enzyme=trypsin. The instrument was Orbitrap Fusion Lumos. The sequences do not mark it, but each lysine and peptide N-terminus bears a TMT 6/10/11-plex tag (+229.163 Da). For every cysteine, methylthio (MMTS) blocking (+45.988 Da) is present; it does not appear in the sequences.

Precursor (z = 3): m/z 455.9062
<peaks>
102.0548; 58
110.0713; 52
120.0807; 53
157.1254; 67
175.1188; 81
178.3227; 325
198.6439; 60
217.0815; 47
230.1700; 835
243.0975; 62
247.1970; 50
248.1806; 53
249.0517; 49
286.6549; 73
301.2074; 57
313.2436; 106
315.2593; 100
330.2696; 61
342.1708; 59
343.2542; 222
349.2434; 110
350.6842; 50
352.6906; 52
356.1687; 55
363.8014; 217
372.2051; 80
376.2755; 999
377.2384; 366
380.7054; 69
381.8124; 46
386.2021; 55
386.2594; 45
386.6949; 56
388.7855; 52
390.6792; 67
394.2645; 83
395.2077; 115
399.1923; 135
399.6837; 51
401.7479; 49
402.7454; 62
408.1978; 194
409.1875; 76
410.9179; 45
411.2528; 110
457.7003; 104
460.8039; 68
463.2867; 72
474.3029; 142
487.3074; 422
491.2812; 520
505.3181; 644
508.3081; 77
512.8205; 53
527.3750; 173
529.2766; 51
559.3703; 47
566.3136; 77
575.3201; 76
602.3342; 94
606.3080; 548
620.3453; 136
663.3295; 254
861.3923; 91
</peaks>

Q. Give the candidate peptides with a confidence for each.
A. FNDGT[Dehydrated]DEK
Certainty: probable

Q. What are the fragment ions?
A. 102.0548 -> E immonium; 120.0807 -> F immonium; 230.1700 -> intact tag; 349.2434 -> a(1); 376.2755 -> y(1); 377.2384 -> b(1); 380.7054 -> y(5) 2+; 463.2867 -> a(2); 487.3074 -> y(2)-H2O; 491.2812 -> b(2); 505.3181 -> y(2); 602.3342 -> y(3)-H2O; 606.3080 -> b(3); 620.3453 -> y(3); 663.3295 -> b(4); 861.3923 -> b(6)

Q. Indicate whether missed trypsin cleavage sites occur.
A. Zero.